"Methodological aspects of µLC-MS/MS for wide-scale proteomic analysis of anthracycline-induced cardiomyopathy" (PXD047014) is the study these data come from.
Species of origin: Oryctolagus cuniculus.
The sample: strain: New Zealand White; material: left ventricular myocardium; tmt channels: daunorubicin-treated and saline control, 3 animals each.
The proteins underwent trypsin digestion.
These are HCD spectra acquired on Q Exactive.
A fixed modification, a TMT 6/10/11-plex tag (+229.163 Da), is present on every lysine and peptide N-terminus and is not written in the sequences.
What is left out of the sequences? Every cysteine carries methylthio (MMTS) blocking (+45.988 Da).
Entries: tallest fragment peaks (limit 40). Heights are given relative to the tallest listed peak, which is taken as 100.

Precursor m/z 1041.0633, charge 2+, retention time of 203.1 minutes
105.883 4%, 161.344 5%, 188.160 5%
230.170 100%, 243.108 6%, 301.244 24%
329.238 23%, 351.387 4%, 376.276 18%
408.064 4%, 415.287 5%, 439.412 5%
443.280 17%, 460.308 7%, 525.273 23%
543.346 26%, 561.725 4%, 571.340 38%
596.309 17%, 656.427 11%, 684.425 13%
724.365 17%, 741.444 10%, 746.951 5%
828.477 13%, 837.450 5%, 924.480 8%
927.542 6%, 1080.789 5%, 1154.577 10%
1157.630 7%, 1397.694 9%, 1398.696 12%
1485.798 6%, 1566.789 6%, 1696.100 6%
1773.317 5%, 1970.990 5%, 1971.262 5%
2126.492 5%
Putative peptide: VNQIGSVTESIQACK
Certainty: weak
Could also be: VNQIGSVTESLQACK (weak)
Fragment annotation (first sequence): 376.276 -> y_1 +K; 525.273 -> y_2 +C; 596.309 -> y_3 +A; 724.365 -> y_4 +Q; 837.450 -> y_5 +I; 924.480 -> y_6 +S; 1154.577 -> y_8 +TE; 1397.694 -> y_11 +GSV; 329.238 -> b_1 +V; 443.280 -> b_2 +N; 571.340 -> b_3 +Q; 684.425 -> b_4 +I; 741.444 -> b_5 +G; 828.477 -> b_6 +S; 927.542 -> b_7 +V; 1157.630 -> b_9 +TE; 1485.798 -> b_12 +SIQ; 301.244 -> a_1; 415.287 -> a_2; 543.346 -> a_3; 656.427 -> a_4; 243.108 -> internal NQ; 230.170 -> cleaved tag; 1398.696 -> y_11 M+1